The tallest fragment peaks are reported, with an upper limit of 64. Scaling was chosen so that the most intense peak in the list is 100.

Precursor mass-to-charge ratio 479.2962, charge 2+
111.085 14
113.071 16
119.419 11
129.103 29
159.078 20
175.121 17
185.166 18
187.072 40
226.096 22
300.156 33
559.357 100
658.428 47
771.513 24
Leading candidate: GELVSIIAR
Est. probability: 90%
Runners-up: none
PTMs: none
Monoisotopic mass: 956.5655 Da
Error: +12.9 ppm
Share of listed intensity explained: 72%
Bonds covered: 4 of 8
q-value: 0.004
Precursor neutral mass: 956.578 Da
Stretches of unproven order: G1-E2, S5-A8
Ions assigned:
- a(2), 159.08
- y(1), 175.12
- b(2), 187.07
- b(3), 300.16
- y(5), 559.36
- y(6), 658.43
- y(7), 771.51

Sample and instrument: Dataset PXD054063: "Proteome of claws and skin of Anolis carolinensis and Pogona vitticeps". The study's record names Anolis carolinensis and Pogona vitticeps. Experimental condition: material: back skin. The proteins were cleaved with trypsin. Fragmentation by HCD; spectra measured on Orbitrap Exploris 480.